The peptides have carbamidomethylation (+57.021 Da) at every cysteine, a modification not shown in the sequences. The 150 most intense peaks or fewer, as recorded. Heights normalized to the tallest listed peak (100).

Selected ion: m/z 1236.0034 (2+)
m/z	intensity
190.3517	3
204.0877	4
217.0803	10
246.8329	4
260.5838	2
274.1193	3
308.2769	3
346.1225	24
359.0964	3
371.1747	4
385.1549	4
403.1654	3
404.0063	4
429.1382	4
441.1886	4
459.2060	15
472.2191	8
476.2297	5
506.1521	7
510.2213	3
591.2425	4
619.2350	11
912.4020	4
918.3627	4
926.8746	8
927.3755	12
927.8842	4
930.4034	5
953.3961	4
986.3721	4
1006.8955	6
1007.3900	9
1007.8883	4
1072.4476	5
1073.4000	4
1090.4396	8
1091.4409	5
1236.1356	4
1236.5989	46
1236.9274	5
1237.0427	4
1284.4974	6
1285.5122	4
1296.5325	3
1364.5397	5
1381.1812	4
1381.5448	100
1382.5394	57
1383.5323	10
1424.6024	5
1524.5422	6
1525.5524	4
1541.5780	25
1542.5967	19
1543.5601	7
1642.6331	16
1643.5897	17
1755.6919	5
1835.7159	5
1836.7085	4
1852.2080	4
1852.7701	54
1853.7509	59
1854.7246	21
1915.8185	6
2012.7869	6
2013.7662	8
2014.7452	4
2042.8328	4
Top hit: SEELCPLTCPPNSHYEQCSY
Reliability: 99%
Monoisotopic mass: 2469.9875 Da
Matched intensity: 65%
Source protein: Mucin-2 (Fcgbp, E9Q9C6)
Protein positions: 712-731
Order taken from the database: S1-E2, P11-N12, H14-Q17, C18-Y20
Labelled peaks: y3 +CSY 429.1382, y7 986.3721, y8 +S 1073.4000, y10 +PN 1284.4974, y11 +P 1381.5448, y12 +C 1541.5780, y13 +T 1642.6331, y14 +L 1755.6919, y15 +P 1852.7701, y15²⁺ 926.8746, y16 +C 2012.7869, y16²⁺ 1006.8955, b2 +SE 217.0803, b3 +E 346.1225, b4 +L 459.2060, b5 +C 619.2350, b8 +PLT 930.4034, b9 +C 1090.4396, b17 2042.8328, y11-NH3 1364.5397, y12-NH3 1524.5422, y15-NH3 1835.7159, y15-NH3²⁺ 918.3627, b4-H2O 441.1886, b8-H2O 912.4020, b9-H2O 1072.4476, a5 591.2425, LC internal 274.1193, LCP internal 371.1747, ELC-H2O internal 385.1549, ELC internal 403.1654, CPLT internal 472.2191, y15²⁺ iso1 927.3755, y15²⁺ iso2 927.8842, y16²⁺ iso1 1007.3900, y16²⁺ iso2 1007.8883, b9 iso1 1091.4409, y11 iso1 1382.5394, y11 iso2 1383.5323, y12-NH3 iso1 1525.5524, y15-NH3 iso1 1836.7085

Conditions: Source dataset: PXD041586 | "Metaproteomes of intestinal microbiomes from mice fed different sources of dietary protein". The digestion used trypsin. Spectra from Q Exactive HF, fragmentation method HCD.